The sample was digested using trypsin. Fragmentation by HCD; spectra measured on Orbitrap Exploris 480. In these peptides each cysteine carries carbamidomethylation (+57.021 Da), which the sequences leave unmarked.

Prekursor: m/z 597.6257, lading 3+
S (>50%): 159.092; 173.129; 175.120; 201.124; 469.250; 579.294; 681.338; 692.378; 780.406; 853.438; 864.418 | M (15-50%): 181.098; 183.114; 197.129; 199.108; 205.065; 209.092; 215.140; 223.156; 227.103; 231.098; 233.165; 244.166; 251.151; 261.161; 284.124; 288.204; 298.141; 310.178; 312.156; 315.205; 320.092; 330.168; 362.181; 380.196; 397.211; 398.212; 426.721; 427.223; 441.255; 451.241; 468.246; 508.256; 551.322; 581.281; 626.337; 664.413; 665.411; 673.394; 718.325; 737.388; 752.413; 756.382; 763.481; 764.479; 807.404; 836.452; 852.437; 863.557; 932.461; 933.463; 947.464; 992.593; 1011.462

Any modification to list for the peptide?
Yes (oxidation on M8).

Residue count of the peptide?
A total of 16 residues.

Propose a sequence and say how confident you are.
HLEPFGVM[Oxidation]GDLATTMR
How sure: high, 99%

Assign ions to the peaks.
175.120 is y1; 223.156 is a2; 251.151 is b2; 320.092 is M[Oxidation]GD internal; 362.181 is b3-H2O; 380.196 is b3; 508.256 is y4; 579.294 is y5; 681.338 is b6; 692.378 is y6; 752.413 is a7; 780.406 is b7; 807.404 is y7; 947.464 is y9-CH4SO; 1011.462 is y9

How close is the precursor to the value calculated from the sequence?
The error is +3.4 ppm relative to the theoretical m/z of 597.6237.

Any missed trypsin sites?
None.

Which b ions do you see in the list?
b2, b3, b6 and b7.

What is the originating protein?
tyrosinase (A0A8R2R5Q3), residues 383 to 398.